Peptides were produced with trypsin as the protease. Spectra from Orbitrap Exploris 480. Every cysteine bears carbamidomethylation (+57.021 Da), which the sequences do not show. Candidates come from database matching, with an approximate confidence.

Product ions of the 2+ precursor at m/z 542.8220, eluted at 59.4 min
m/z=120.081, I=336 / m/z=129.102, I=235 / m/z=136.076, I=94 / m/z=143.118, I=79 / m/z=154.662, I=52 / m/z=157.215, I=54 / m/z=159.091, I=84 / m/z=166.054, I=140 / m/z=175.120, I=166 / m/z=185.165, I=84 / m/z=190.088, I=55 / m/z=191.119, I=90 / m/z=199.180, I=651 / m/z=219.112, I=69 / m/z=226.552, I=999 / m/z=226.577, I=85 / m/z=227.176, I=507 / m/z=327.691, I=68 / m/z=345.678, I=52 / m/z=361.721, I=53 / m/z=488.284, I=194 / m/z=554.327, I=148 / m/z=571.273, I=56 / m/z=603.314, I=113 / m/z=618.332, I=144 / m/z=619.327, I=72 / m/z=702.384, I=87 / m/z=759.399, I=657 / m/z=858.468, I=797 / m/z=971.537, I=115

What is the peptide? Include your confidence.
{"ILVGVDLAER": "very strong"}

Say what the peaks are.
858.468 (y8), 759.399 (y7), 199.180 (a2), 227.176 (b2), 488.284 (y4), 175.120 (y1), 971.537 (y9), 603.314 (y5), 702.384 (y6)